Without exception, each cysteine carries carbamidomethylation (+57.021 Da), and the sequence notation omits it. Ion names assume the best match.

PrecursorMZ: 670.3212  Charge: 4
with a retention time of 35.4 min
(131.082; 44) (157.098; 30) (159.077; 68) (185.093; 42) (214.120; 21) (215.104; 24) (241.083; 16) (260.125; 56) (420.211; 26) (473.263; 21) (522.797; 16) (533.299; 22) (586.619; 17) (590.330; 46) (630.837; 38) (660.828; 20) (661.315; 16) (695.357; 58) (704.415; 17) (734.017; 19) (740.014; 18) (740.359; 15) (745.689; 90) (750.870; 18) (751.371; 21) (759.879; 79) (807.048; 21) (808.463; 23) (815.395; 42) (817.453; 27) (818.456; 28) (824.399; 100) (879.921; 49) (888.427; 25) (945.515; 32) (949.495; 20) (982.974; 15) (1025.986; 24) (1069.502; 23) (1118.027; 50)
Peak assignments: 131.08 [a2]; 157.10 [int PS-CO]; 159.08 [b2]; 185.09 [int PS]; 260.13 [b3]; 420.21 [y4]; 473.26 [y8 2+]; 522.80 [y9 2+]; 533.30 [y5]; 630.84 [y11 2+]; 695.36 [y12 2+]; 745.69 [y20 3+]; 750.87 [y13-H2O 2+]; 751.37 [y13-NH3 2+]; 759.88 [y13 2+]; 807.05 [y22 3+]; 808.46 [y7]; 815.40 [y14-H2O 2+]; 824.40 [y14 2+]; 879.92 [y15-NH3 2+]; 888.43 [y15 2+]; 945.52 [y8]; 1025.99 [y18 2+]; 1069.50 [y19 2+]; 1118.03 [y20 2+]
Matches:
- SATPSPSSSTQEEESEVHFKISGEK, 0.99
Modified residues: none
Chemical formula: C112H176N30O46
Calculated monoisotopic mass: 2677.2355 Da
Explained intensity: 76%
Backbone bonds with an ion: 15 of 24
Protein: TOX high mobility group box family member 2 (TOX2, Q96NM4)
Observed mass: 2677.256 Da

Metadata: Sample source (organism): Homo sapiens. The digesting enzyme was trypsin. Method used for fragmentation: HCD.